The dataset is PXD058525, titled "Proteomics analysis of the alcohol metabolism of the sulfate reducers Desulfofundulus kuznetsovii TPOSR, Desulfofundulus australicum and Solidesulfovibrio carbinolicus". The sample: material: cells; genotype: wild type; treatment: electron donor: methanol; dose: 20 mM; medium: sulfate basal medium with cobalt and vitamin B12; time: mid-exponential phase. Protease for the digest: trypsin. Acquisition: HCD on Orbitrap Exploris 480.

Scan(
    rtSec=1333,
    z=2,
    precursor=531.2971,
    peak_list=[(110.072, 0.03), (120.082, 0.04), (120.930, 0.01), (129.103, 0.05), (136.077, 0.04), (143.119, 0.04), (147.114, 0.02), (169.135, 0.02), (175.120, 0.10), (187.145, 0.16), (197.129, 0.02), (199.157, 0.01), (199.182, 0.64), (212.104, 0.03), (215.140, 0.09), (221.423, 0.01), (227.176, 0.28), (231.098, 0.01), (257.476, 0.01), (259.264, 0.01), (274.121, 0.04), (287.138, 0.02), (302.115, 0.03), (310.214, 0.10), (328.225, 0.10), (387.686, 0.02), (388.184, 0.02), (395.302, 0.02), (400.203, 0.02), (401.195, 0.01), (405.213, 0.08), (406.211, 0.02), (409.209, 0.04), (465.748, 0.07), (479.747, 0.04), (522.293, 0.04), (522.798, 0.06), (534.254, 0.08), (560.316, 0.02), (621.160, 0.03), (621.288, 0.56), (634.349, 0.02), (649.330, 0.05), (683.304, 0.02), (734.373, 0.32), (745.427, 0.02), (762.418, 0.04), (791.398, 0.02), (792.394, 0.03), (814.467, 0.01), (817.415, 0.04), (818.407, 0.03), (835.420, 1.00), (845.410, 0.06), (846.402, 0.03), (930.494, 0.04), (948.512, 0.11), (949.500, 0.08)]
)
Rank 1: LLTLSETER (almost certain)
Modifications: none
Elemental formula: C45H80N12O17
Explained intensity: 80%
Measured neutral mass: 1060.580 Da
Peak annotations:
- 175.120: y1
- 187.145: internal LT-CO
- 197.129: internal LT-H2O
- 199.182: a2
- 215.140: internal LT
- 227.176: b2
- 231.098: internal ET
- 287.138: y2-NH3
- 310.214: b3-H2O
- 328.225: b3
- 388.184: y3-NH3
- 405.213: y3
- 409.209: y7-H2O^2+
- 465.748: y8-H2O^2+
- 522.293: precursor-H2O^2+
- 522.798: precursor-H2O^2+ isotope
- 534.254: y4
- 621.288: y5
- 734.373: y6
- 817.415: y7-H2O
- 835.420: y7
- 930.494: y8-H2O
- 948.512: y8